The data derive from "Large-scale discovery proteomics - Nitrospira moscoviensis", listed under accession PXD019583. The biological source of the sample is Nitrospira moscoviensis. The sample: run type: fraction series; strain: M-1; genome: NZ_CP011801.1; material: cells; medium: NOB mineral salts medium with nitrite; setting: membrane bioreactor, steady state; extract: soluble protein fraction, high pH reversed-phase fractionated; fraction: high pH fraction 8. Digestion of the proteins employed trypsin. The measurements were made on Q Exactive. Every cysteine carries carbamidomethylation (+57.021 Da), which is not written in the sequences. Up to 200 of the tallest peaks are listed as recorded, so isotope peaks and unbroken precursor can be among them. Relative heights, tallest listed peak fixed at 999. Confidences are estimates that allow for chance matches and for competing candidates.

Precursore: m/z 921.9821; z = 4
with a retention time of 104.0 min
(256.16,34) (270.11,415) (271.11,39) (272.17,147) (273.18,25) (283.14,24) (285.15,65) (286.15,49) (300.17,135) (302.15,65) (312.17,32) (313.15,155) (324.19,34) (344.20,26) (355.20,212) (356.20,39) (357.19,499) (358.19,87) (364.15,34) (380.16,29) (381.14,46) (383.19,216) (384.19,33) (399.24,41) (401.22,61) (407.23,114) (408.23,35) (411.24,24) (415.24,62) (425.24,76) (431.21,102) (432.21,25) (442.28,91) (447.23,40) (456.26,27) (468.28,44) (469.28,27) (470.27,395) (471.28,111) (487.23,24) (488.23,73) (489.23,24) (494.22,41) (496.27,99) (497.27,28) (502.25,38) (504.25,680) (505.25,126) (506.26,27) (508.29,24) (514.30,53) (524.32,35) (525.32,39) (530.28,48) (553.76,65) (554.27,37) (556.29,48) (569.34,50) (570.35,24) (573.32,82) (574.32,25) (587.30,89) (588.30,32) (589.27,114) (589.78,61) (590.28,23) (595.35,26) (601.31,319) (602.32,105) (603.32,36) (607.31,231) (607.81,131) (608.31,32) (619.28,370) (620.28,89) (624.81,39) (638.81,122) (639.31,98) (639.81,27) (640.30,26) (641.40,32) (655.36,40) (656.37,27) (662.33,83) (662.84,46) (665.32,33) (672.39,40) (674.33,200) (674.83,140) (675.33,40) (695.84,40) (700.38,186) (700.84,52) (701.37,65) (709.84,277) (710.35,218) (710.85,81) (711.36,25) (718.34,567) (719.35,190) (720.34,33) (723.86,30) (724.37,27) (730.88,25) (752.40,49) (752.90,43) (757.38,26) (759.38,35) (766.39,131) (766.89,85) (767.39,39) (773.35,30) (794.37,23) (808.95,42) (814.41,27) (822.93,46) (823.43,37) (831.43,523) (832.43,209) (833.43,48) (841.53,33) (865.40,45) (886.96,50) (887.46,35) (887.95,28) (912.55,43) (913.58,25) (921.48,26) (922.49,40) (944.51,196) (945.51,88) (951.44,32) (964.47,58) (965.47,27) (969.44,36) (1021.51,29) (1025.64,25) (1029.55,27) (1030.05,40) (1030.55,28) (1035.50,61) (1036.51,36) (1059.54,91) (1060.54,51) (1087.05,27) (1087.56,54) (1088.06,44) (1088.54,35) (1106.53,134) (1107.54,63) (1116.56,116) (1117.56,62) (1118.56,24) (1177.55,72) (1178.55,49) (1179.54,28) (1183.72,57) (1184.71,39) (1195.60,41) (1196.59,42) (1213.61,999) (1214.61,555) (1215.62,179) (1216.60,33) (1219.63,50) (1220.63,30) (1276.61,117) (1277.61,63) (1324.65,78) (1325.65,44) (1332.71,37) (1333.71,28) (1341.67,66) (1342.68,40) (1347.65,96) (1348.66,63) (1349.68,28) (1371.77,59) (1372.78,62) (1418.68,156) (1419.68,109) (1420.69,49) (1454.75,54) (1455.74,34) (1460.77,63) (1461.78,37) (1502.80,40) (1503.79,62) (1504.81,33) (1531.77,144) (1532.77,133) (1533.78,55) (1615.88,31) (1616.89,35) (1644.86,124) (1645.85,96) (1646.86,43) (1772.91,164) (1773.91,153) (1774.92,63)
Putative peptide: AVWIMVPSGAPTEETVHAVAALLQPGDIIVDGGNTR (90%)
Mods: none | Chemical formula: C163H262N44O51S | Matched intensity: 55% | Protein: 6-phosphogluconate dehydrogenase (Decarboxylating) (gnd, A0A0K2GAZ1) | Organism: Nitrospira moscoviensis | Order not fixed by the main ion series: A1-W3, P7-L22, G33-R36
Fragment annotation: 1213.61 = y12, 504.25 = y5, 718.34 = y7, 1214.61 = y12 13C, 831.43 = y8, 357.19 = b3, 270.11 = int(PGD), 470.27 = b4, 619.28 = y6, 601.31 = b5, 607.31 = y12²⁺, 383.19 = int(PGDI), 832.43 = y8 13C, 944.51 = y9, 719.35 = y7 13C, 700.38 = b6, 1215.62 = y12 13C2, 313.15 = int(PSGA), 272.17 = int(WI-CO), 300.17 = int(WI), 607.81 = y12²⁺ 13C, 505.25 = y5 13C, 1116.56 = y11, 471.28 = b4 13C, 602.32 = b5 13C, 431.21 = int(WIM), 496.27 = int(PGDII), 1059.54 = y10, 442.28 = a4, 620.28 = y6 13C, 945.51 = y9 13C, 358.19 = b3 13C, 662.33 = y13-H2O²⁺, 573.32 = a5, 1324.65 = y13-NH3, 1341.67 = y13, 1117.56 = y11 13C, 1454.75 = y14, 1060.54 = y10 13C, 286.15 = int(VW), 833.43 = y8 13C2, 530.28 = int(VWIM), 662.84 = y13-H2O²⁺ 13C, 1325.65 = y13-NH3 13C, 1196.59 = y12-NH3, 1195.60 = y12-H2O, 399.24 = int(VWI), 672.39 = a6, 447.23 = y4, 1342.68 = y13 13C, 271.11 = int(PGD) 13C, 603.32 = b5 13C2, 256.16 = int(AAL), 720.34 = y7 13C2, 608.31 = y12²⁺ 13C2, 506.26 = y5 13C2, 344.20 = int(IMV), 595.35 = int(PGDIIV), 432.21 = int(WIM) 13C, 273.18 = int(WI-CO) 13C, 574.32 = a5 13C, 283.14 = int(QPG), 487.23 = y5-NH3, 1118.56 = y11 13C2
Likely also present: QVITFDGDGNVLMGMGTLATVGALKPR, 3+, precursor 921.15. Ions: 641.40 = y6, 912.55 = y9, 1025.64 = y10, 1183.72 = y12, 1371.77 = y14